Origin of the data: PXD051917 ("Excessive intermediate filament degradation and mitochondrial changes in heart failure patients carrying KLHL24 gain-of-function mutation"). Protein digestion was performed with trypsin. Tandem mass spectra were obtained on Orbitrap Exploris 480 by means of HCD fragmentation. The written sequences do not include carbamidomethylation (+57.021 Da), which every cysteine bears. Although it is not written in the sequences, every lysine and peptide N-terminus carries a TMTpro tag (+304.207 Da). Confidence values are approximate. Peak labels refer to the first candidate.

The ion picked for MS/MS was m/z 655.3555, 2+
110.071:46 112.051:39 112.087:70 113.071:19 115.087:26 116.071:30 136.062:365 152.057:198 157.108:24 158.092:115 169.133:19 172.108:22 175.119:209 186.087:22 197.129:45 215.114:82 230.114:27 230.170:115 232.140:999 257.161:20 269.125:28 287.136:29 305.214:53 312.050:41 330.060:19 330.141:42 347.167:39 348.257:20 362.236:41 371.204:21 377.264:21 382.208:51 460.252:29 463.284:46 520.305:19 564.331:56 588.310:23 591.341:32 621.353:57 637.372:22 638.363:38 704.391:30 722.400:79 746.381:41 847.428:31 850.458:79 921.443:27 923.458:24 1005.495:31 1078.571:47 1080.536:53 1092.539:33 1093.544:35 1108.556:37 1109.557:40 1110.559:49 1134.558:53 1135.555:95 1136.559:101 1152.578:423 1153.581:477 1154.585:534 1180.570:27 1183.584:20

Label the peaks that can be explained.
Imm-R-NH3 112.09
y1-H2O 157.11
y1-NH3 158.09
y1 175.12
y2-NH3 215.11
y2 232.14
internal-GTQ-H2O 269.13
internal-GTQ 287.14
cleaved tag 305.21
y3-NH3 330.14
y3 347.17
b1 362.24
y4 460.25
b2 463.28
b3 564.33
y5 588.31
b4 621.35
b5-H2O 704.39
b5 722.40
y7 746.38
y8 847.43
b6 850.46
b8 1078.57

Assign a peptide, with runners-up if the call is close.
GTTGTQLN[+0.9840]GR
Confidence in the match: confident, 99%

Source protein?
Protein LSM14 homolog B (LSM14B, Q9BX40), residues 179 to 188.

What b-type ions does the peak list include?
b1, b2, b3, b4, b5, b6 and b8.

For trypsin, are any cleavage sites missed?
No missed sites.